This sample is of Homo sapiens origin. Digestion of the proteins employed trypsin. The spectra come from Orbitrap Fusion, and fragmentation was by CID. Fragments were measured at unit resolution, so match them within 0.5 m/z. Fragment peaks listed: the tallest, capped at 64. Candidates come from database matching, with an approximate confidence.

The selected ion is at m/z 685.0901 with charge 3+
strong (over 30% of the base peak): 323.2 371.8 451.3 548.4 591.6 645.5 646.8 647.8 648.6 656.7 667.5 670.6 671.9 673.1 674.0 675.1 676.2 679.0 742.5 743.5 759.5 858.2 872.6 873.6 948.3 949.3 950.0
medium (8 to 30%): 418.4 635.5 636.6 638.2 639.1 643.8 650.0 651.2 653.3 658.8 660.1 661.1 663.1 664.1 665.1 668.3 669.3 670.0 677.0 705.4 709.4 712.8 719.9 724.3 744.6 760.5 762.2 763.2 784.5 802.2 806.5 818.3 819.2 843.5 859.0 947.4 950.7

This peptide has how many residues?
The peptide has 12 residues.

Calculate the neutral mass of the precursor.
M = (m/z − 1.00728) × 3 = 2052.248 Da.

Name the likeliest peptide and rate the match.
[TMTpro]-LLLDIPLQTPH[Carbamidomethyl]K[TMTpro]
How sure: strong

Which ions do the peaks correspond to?
ion	m/z
b1	418.4
y1	451.3
y7^2	591.6
y2	645.5
b9^2	656.7
y9^2 or b10^2	705.4
y3	742.5
y3 isotope	743.5
b4	759.5
b4 isotope	760.5
y10^2	762.2
b11^2	802.2
y4	843.5
b5	872.6
b5 isotope	873.6

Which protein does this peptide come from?
RANBP2-like and GRIP domain-containing protein 1 (RGPD1, P0DJD0), residues 1154 to 1165; number of other genes with the same peptide: 6.

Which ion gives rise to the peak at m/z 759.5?
mz=759.5; ion=b4; description=the first 4 residues (LLLD), charge 1+